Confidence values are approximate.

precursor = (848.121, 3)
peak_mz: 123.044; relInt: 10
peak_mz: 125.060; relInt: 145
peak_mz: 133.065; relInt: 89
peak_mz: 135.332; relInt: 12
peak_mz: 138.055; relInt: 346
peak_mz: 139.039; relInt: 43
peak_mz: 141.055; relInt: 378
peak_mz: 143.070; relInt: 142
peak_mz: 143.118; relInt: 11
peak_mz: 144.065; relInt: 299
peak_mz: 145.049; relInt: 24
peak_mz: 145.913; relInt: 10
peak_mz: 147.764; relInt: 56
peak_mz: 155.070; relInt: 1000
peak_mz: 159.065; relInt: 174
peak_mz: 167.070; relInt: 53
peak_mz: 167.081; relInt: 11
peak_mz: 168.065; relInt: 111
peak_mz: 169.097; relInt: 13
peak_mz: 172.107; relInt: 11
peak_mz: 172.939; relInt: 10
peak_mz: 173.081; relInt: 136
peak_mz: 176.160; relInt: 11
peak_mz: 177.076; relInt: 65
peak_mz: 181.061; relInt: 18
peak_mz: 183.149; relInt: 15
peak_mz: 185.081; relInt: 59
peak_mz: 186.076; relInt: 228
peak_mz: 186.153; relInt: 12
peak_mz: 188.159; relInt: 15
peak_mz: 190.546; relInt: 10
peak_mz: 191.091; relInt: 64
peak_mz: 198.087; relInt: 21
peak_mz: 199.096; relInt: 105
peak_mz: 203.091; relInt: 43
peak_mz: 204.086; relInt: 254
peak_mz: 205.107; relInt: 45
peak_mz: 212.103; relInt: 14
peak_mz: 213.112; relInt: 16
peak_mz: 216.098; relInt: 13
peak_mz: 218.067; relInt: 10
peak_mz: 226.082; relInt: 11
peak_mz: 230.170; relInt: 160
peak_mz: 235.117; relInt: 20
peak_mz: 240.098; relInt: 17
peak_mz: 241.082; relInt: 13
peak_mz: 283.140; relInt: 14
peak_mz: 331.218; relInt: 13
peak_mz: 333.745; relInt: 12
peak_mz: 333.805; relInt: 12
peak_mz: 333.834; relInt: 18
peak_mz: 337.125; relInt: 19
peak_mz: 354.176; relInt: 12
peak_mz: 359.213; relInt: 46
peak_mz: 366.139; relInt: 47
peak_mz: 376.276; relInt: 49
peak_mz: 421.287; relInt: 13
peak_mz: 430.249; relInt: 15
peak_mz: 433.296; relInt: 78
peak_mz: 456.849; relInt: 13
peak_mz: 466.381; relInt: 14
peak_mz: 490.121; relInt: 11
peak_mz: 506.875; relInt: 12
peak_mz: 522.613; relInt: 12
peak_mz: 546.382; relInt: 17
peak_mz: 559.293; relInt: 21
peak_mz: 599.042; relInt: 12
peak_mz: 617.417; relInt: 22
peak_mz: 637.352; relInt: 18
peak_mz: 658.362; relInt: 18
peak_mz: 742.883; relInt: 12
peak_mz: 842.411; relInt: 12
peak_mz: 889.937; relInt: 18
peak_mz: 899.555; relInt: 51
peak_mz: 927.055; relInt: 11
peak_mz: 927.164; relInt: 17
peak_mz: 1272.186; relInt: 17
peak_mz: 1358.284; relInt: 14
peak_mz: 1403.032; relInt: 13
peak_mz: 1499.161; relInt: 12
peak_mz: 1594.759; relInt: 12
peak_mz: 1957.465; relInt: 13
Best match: [TMT6plex]-EAEVTLEAGGAEQEPGQALGK[TMT6plex]
ID confidence: strong
PTMs: a TMT 6/10/11-plex tag on the N-terminus and a TMT 6/10/11-plex tag on K21
Elemental formula: C103[13C]8H182N26[15N]2O39
Monoisotopic mass: 2541.3328 Da
Intensity explained: 10%
Bonds covered: 9 of 20
Source protein: Cadherin-3 (CDH3, P22223)
Protein positions: 33-53
Residues whose order the peaks leave open: T5-E14, P15-Q17
Ions assigned: 230.170 (intact tag); 331.218 (a1); 359.213 (b1); 376.276 (y1); 430.249 (b2); 433.296 (y2); 546.382 (y3); 559.293 (b3); 617.417 (y4); 658.362 (b4); 899.555 (y7)

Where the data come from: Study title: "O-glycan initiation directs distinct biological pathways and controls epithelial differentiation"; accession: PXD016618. organism=Homo sapiens. Conditions of this sample: run type: fraction series; strain: HaCaT; material: keratinocyte cell line; extract: Jacalin lectin enriched desialylated O-glycopeptides; method: TMT10plex, Orbitrap Fusion, HCD/ETD; mixed conditions: wild type, GALNT1 knockout, GALNT2 knockout, GALNT3 knockout (three clones each); fraction: high pH fraction 3. The digestion used trypsin.